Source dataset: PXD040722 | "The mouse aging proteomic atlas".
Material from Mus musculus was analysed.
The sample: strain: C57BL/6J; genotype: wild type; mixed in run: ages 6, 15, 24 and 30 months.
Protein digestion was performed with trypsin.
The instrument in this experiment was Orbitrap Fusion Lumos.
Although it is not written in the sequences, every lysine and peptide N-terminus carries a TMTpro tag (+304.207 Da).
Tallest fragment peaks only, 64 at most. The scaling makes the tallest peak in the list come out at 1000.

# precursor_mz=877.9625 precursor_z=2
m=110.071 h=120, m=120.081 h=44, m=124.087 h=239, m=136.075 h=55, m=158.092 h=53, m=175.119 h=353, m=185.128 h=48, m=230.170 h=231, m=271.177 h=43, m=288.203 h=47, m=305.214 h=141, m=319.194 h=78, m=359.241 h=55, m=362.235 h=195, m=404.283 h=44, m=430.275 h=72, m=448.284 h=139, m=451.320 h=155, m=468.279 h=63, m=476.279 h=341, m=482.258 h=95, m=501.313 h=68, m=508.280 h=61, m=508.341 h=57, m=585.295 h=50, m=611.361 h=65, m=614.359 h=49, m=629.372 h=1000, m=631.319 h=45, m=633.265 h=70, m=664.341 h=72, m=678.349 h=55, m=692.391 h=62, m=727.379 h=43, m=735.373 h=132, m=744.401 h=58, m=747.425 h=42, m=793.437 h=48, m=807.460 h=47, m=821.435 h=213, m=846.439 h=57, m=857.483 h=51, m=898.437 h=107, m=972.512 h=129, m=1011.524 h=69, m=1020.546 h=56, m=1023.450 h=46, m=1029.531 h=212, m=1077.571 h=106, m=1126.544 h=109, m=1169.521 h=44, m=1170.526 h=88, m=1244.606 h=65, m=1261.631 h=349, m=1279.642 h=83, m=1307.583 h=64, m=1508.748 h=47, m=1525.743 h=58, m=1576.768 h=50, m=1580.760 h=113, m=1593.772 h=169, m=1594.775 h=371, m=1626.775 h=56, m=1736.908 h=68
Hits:
1) GNW[Oxidation]GYLDQAAALR (0.90)
Modified residues: oxidation on W3 | Formula: C72[13C]7H120N20[15N]2O23 | Theoretical neutral mass: 1753.9072 Da | Precursor mass error: +1.8 ppm | Cleavages seen: 12 of 12 | Protein: Acylcarnitine hydrolase (Ces2c, Q91WG0) | Residues: 196-208 | Organism: Mus musculus | Order taken from the database: none
Fragment annotation: 136.075 imm(Y) | 158.092 y1-NH3 | 175.119 y1 | 185.128 AL internal | 271.177 y2-NH3 | 288.203 y2 | 305.214 tag ion | 359.241 y3 | 362.235 b1 | 430.275 y4 | 448.284 a2 | 476.279 b2 | 501.313 y5 | 629.372 y6 | 631.319 y11-H2O++ | 678.349 b3 | 727.379 y7-NH3 | 735.373 b4 | 744.401 y7 | 857.483 y8 | 898.437 b5 | 1011.524 b6 | 1020.546 y9 | 1077.571 y10 | 1126.544 b7 | 1261.631 y11-H2O | 1279.642 y11